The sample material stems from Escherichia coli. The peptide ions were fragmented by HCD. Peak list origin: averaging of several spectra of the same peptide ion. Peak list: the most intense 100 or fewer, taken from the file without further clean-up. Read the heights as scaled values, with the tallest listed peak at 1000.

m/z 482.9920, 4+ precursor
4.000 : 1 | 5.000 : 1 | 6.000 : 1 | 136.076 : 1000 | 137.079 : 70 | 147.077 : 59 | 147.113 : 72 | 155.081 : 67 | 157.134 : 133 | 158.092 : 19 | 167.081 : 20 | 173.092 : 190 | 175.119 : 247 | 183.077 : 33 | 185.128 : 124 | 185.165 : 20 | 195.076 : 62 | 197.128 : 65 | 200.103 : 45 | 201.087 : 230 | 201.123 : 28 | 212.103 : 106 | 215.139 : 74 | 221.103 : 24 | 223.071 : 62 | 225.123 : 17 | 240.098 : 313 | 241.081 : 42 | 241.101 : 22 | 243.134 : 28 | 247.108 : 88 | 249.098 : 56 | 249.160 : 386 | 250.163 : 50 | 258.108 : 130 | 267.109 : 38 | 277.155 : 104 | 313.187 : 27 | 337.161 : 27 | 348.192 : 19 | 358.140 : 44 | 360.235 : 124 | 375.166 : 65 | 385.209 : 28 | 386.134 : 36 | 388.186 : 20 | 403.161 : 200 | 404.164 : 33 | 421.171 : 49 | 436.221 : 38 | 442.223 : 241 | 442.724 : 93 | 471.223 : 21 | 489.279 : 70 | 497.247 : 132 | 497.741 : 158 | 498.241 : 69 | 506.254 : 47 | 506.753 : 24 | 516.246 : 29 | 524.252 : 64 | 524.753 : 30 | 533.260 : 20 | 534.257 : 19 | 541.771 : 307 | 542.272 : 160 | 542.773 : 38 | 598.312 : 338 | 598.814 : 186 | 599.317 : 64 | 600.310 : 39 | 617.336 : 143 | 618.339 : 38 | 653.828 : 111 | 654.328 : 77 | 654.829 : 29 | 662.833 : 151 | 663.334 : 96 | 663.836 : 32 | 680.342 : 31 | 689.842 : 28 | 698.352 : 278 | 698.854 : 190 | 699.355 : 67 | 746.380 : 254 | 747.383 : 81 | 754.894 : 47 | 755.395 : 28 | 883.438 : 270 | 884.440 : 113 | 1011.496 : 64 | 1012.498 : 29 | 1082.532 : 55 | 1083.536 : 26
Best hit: EQYLAELAQHEQEGKR (secure)
Chemical formula: C82H129N25O29
Bond coverage: 13 of 15
Species: Escherichia coli
Order not fixed by the main ion series: E1-Q2, G14-K15
Peak labels: 136.076 Y immonium; 137.079 Y immonium M+1; 157.134 LA-CO internal; 158.092 y1-NH3; 173.092 AE-CO internal; 175.119 y1; 183.077 AE-H2O internal; 185.128 LA internal; 200.103 AQ internal; 201.087 AE internal; 215.139 EL-CO internal; 225.123 EL-H2O internal; 240.098 b2-H2O; 241.081 b2-NH3; 241.101 b2-H2O M+1; 243.134 EL internal; 249.098 HE-H2O internal; 249.160 YL-CO internal; 250.163 YL-CO internal M+1; 258.108 b2; 267.109 HE internal; 277.155 YL internal; 313.187 LAQ internal; 337.161 AQH internal; 348.192 YLA internal; 360.235 y3; 385.209 AELA internal; 403.161 b3-H2O; 404.164 b3-H2O M+1; 421.171 b3; 442.223 y7^2; 442.724 y7^2 M+1; 489.279 y4; 497.247 y8-H2O^2; 497.741 y8-NH3^2; 498.241 y8-NH3^2 M+1; 506.254 y8^2; 506.753 y8^2 M+1; 516.246 b4-H2O; 533.260 y9-NH3^2; 534.257 b4; 541.771 y9^2; 542.272 y9^2 M+1; 542.773 y9^2 M+2; 598.312 y10^2; 598.814 y10^2 M+1; 599.317 y10^2 M+2; 600.310 y5-NH3; 617.336 y5; 618.339 y5 M+1; 653.828 y11-H2O^2; 654.328 y11-H2O^2 M+1; 654.829 y11-H2O^2 M+2; 662.833 y11^2; 663.334 y11^2 M+1; 663.836 y11^2 M+2; 689.842 y12-NH3^2; 698.352 y12^2; 698.854 y12^2 M+1; 699.355 y12^2 M+2; 746.380 y6; 747.383 y6 M+1; 754.894 y13^2; 755.395 y13^2 M+1; 883.438 y7; 884.440 y7 M+1; 1011.496 y8; 1012.498 y8 M+1; 1082.532 y9; 1083.536 y9 M+1